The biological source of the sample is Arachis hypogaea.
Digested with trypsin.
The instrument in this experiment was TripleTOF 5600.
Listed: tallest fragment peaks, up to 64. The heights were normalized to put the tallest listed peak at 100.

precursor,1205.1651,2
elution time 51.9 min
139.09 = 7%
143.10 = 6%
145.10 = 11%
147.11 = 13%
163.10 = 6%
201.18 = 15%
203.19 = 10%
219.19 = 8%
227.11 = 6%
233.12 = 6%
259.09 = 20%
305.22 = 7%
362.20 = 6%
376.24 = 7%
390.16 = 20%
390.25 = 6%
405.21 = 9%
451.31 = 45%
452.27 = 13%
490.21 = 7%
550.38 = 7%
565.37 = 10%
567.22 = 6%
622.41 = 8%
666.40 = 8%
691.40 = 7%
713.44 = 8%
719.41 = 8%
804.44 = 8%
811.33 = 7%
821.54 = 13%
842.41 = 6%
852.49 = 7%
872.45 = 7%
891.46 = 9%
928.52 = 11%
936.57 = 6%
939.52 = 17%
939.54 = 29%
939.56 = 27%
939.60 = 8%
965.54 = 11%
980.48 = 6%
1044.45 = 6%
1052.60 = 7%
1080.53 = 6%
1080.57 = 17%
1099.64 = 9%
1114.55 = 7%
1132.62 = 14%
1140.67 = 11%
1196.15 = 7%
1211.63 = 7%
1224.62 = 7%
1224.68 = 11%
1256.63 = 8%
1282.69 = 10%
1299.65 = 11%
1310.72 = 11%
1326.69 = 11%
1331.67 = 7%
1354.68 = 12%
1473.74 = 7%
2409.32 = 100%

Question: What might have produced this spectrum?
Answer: (+304.21)-FITGELDMVYTSPSIK(+304.21)
Confidence: 0.98

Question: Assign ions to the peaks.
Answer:
- 451.31: y_1
- 452.27: b_1
- 565.37: b_2
- 852.49: b_5
- 872.45: y_13 2+
- 936.57: y_6
- 1080.57: b_7
- 1099.64: y_7
- 1196.15: precursor-H2O 2+
- 1211.63: b_8
- 1310.72: b_9
- 1473.74: b_10
- 2409.32: precursor

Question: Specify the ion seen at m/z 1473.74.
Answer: m/z 1473.74 is assigned as b_10, that is, the first 10 residues (FITGELDMVY), charge 1+.

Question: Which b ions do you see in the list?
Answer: b1, b2, b5, b7, b8, b9 and b10.

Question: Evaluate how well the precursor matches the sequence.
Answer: Error +1.4 ppm vs. calculated m/z 1205.1634.

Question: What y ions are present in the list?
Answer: y1, y6, y7 and y13.